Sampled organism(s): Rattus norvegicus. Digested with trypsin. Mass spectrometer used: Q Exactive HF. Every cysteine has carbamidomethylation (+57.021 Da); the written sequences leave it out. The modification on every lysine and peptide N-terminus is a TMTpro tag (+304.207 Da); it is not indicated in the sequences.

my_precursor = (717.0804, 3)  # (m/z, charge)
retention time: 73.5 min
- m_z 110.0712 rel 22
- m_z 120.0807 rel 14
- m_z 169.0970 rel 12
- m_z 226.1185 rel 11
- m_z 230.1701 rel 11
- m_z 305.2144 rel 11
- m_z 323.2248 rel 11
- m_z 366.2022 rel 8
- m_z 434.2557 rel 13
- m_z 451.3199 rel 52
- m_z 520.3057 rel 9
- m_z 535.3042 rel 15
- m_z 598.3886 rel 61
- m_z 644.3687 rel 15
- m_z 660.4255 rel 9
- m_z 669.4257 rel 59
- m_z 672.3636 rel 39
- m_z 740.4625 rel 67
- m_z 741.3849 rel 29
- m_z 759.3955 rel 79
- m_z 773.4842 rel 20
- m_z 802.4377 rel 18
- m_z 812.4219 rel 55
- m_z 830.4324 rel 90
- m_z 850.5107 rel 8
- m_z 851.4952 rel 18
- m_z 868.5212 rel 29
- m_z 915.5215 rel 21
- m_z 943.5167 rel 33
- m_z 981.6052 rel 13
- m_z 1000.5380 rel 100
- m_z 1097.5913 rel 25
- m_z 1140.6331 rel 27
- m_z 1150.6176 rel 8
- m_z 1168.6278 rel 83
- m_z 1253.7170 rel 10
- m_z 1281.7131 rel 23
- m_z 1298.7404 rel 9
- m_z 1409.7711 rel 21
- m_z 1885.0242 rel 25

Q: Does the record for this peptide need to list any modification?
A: No modification to report.

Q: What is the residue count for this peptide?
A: The peptide has 15 residues.

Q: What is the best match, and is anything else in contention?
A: ETHSALGPALQAAFK (99%)

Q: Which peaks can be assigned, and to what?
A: imm(H) 110.0712; imm(F) 120.0807; int(PA) 169.0970; int(GPA) 226.1185; cleaved tag 305.2144; b1 434.2557; y1 451.3199; b2 535.3042; y2 598.3886; a3 644.3687; y3 669.4257; b3 672.3636; y4 740.4625; b4-H2O 741.3849; b4 759.3955; a5 802.4377; b5-H2O 812.4219; b5 830.4324; y5-NH3 851.4952; y5 868.5212; a6 915.5215; b6 943.5167; y6 981.6052; b7 1000.5380; b8 1097.5913; a9 1140.6331; b9-H2O 1150.6176; b9 1168.6278; a10 1253.7170; b10 1281.7131; b11 1409.7711

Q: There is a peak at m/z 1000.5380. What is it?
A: The peak at m/z 1000.5380 belongs to b7, i.e. the first 7 residues (ETHSALG), charge 1+.

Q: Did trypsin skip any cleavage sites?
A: It has none.

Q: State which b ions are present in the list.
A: b1, b2, b3, b4, b5, b6, b7, b8, b9, b10 and b11.